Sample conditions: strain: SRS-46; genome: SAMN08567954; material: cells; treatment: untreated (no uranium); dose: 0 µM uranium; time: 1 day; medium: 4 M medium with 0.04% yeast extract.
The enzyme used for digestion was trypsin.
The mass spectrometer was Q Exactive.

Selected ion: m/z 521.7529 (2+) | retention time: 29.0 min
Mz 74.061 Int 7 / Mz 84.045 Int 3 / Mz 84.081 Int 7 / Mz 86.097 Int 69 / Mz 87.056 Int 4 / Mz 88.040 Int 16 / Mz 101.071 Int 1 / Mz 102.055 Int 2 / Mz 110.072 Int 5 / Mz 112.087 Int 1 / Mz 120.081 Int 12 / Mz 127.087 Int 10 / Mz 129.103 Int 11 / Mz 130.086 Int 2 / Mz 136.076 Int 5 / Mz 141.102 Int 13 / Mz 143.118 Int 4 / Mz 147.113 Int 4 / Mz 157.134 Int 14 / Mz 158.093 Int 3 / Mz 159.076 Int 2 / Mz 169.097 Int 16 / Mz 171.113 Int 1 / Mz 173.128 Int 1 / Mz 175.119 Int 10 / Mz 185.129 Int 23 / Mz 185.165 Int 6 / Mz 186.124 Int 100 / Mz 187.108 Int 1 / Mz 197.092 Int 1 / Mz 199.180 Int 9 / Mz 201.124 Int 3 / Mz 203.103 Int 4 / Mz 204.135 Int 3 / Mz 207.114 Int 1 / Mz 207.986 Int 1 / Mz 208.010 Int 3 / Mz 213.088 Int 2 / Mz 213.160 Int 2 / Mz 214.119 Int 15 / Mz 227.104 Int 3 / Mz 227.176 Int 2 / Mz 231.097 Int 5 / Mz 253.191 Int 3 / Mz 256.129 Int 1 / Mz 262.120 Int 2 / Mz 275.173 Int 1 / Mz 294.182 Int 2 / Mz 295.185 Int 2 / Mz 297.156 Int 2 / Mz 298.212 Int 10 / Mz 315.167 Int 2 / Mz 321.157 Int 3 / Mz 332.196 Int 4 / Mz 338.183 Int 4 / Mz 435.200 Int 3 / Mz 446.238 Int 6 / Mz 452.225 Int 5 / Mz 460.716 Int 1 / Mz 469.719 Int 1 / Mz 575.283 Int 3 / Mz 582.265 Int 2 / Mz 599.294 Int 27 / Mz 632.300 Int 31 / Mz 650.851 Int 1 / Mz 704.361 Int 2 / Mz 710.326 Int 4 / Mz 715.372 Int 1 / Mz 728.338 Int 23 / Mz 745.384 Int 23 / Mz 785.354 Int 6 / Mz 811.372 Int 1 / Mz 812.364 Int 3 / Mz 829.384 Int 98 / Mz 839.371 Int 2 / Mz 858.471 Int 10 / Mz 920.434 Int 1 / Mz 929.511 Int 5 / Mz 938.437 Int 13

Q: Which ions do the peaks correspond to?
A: 175.119: y1 | 338.183: y2 | 452.225: y3 | 599.294: y4 | 728.338: y5 | 829.384: y6 | 214.119: b2 | 315.167: b3 | 158.093: y1-NH3 | 321.157: y2-NH3 | 435.200: y3-NH3 | 582.265: y4-NH3 | 710.326: y5-H2O | 811.372: y6-H2O | 812.364: y6-NH3 | 197.092: b2-NH3 | 297.156: b3-H2O | 87.056: a1 | 186.124: a2 | 173.128: int(VT-CO) | 201.124: int(VT) | 203.103: int(TE-CO) | 213.088: int(TE-H2O) | 231.097: int(TE) | 262.120: int(FN) | 74.061: Imm-T | 84.045: Imm-E-H2O | 102.055: Imm-E | 112.087: Imm-R-NH3 | 120.081: Imm-F | 136.076: Imm-Y

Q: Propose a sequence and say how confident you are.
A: {"NVTEFNYR": "high"}